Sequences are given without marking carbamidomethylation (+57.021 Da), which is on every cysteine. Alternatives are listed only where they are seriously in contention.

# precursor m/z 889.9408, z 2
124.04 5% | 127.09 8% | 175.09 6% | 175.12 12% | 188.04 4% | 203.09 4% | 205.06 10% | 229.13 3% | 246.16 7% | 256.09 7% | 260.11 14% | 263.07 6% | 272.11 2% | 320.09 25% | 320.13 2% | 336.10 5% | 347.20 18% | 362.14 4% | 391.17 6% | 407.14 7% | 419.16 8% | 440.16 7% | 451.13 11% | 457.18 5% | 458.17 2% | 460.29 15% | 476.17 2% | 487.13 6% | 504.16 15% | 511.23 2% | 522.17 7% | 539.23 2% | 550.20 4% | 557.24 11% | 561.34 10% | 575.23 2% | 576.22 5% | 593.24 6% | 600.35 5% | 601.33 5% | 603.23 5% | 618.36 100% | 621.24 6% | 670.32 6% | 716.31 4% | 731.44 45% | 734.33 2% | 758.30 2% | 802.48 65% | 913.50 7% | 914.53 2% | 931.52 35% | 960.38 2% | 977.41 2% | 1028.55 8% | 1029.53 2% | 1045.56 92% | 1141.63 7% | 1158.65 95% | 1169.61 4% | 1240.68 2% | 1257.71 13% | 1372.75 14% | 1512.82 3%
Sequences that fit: {"AMGM(ox)DVLNEAIGTLTAR": "near certain"}
Molecular formula: C73H127N21O26S2
Mass error: -1.8 ppm
Cleavages seen: 15 of 16
Protein match: Amyloid-beta A4 precursor protein-binding family B member 3 (APBB3, O95704)
Location: 304-320
Order not shown by the fragments: A1-M2
Annotated peaks: [(175.12, "y1"), (246.16, "y2"), (347.20, "y3"), (460.29, "y4"), (561.34, "y5"), (618.36, "y6"), (731.44, "y7"), (802.48, "y8"), (931.52, "y9"), (1045.56, "y10"), (1158.65, "y11"), (1257.71, "y12"), (1372.75, "y13"), (203.09, "b2"), (260.11, "b3"), (407.14, "b4"), (522.17, "b5"), (621.24, "b6"), (734.33, "b7"), (977.41, "b9"), (600.35, "y6-H2O"), (601.33, "y6-NH3"), (913.50, "y9-H2O"), (1028.55, "y10-NH3"), (1141.63, "y11-NH3"), (1240.68, "y12-NH3"), (458.17, "b5-CH4SO"), (504.16, "b5-H2O"), (557.24, "b6-CH4SO"), (603.23, "b6-H2O"), (670.32, "b7-CH4SO"), (716.31, "b7-H2O"), (960.38, "b9-NH3"), (175.09, "a2"), (593.24, "a6"), (205.06, "int(GM(ox))"), (263.07, "int(M(ox)D)"), (320.09, "int(GM(ox)D)"), (336.10, "int(MGM(ox))"), (362.14, "int(M(ox)DV)"), (419.16, "int(GM(ox)DV)"), (451.13, "int(MGM(ox)D)")]

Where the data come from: Sample: Homo sapiens. Proteins were digested with trypsin. Ions fragmented via HCD.